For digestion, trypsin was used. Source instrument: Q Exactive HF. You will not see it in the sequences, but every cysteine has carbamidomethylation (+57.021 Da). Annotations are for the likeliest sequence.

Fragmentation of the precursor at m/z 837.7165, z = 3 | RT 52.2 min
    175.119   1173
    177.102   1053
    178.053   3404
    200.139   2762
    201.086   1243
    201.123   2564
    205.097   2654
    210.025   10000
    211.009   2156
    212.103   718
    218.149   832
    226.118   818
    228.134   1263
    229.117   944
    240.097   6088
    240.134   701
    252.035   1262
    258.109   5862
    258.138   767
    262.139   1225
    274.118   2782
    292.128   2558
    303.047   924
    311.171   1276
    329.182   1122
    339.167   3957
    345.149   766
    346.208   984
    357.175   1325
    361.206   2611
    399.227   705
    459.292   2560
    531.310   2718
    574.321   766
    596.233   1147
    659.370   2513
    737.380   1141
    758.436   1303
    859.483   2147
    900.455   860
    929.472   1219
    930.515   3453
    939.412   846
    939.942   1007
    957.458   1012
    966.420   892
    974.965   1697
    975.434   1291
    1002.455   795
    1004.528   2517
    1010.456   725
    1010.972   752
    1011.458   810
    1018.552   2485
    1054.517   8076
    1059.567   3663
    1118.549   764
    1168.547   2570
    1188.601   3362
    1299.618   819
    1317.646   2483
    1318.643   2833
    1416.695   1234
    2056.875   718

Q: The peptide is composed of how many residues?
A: Peptide length = 23 residues.

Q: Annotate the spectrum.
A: y2 +AK 218.149, y3 +Q 346.208, y4 +I 459.292, y5 +D 574.321, y6 +Y 737.380, y8 +GY 957.458, y9 +P 1054.517, y18^2 1010.456, b2 +FG 205.097, b3 +S 292.128, y2-18 200.139, y2-17 201.123, y3-17 329.182, b3-18 274.118, a2 177.102, internal DIQ 357.175, internal PGYYD 596.233

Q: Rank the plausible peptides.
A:
1) FGSAEAATSDDYKNPGYYDIQAK - 99%

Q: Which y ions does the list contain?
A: y2, y3, y4, y5, y6, y8, y9 and y18.

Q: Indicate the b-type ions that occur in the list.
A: b2 and b3.